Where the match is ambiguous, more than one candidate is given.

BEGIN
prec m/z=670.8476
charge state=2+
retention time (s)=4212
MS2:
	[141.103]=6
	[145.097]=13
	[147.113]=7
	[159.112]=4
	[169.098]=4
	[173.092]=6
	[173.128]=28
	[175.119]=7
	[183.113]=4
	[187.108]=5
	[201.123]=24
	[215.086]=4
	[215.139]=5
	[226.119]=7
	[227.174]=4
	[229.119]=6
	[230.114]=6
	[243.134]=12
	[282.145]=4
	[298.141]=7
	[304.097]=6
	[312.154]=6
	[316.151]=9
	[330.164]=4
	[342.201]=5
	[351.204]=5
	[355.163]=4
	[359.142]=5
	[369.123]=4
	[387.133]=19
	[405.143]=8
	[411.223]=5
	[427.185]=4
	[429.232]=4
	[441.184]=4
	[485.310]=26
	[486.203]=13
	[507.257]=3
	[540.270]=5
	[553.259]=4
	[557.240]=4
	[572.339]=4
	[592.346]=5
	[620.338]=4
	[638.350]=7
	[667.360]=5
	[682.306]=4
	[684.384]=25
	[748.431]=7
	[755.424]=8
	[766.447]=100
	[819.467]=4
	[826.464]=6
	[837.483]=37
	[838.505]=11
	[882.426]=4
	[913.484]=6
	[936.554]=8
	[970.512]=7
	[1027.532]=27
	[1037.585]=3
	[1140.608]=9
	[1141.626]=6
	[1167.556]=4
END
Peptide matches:
1. N[Deamidated]GMTVAPPSPQLK 0.98
Modifications: deamidation on N1
Molecular formula: C58H97N15O19S
Monoisotopic mass: 1339.6806 Da
Explained intensity: 54%
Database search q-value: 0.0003
Species: Cupriavidus metallidurans
Order taken from the database: N1-M3, P10-L12
Fragment matches: int AP-CO at 141.103, y1 at 147.113, int AP at 169.098, int TV-CO at 173.128, int TV-H2O at 183.113, int TV at 201.123, int PQ at 226.119, int PPS at 282.145, b3 at 304.097, b4-H2O at 387.133, b4 at 405.143, y4 at 485.310, b5-H2O at 486.203, int PPSPQ at 507.257, b6-H2O at 557.240, y5 at 572.339, int PPSPQL at 620.338, y7-H2O at 748.431, y7 at 766.447, y8-H2O at 819.467, y8 at 837.483, y9 at 936.554

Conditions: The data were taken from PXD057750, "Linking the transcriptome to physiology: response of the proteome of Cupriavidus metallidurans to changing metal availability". Sample: Cupriavidus metallidurans CH34. Sample conditions: medium: Tris-buffered mineral salt medium with sodium gluconate. Protein digestion was performed with trypsin. These are HCD spectra acquired on Orbitrap Exploris 480.